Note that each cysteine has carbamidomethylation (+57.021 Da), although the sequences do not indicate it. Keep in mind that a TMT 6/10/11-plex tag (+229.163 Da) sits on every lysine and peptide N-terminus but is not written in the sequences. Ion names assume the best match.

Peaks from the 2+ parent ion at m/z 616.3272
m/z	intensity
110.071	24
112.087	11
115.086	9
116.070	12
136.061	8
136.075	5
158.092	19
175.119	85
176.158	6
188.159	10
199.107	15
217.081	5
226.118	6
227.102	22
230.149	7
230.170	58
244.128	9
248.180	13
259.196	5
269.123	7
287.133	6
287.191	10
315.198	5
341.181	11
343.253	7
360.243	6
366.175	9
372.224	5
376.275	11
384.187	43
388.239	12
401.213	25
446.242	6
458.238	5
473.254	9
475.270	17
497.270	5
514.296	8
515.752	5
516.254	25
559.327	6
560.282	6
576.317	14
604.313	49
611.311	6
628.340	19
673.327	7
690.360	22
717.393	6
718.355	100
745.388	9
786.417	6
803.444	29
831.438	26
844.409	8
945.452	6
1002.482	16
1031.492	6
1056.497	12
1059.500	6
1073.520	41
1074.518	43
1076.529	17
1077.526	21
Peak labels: 175.119 y1, 401.213 y3, 514.296 y4, 628.340 y5, 844.409 y7, 287.191 b1, 388.239 b2, 475.270 b3, 604.313 b4, 718.355 b5, 831.438 b6, 158.092 y1-17, 287.133 y2-17, 384.187 y3-17, 497.270 y4-17, 611.311 y5-17, 259.196 a1, 360.243 a2, 576.317 a4, 690.360 a5, 803.444 a6, 199.107 internal-PE-28, 217.081 internal-SE, 227.102 internal-PE, 112.087 immonium R-17, 230.170 intact tag
Proposed peptide: GTSENLPER (prob. 99%)
PTMs: only the fixed ones; Theoretical neutral mass: 1230.6407 Da; Precursor error: -0.7 ppm; Intensity explained: 60%; Bond coverage: 7 of 8; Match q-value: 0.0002; Measured neutral mass: 1230.640 Da; Residues whose order the peaks leave open: P7-E8

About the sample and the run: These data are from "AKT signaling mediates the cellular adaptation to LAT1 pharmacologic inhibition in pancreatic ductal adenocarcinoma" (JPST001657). The biological source of the sample is Homo sapiens. Experimental condition: strain: MIA PaCa-2; material: cells. enzyme=trypsin. Note that the instrument was Q Exactive.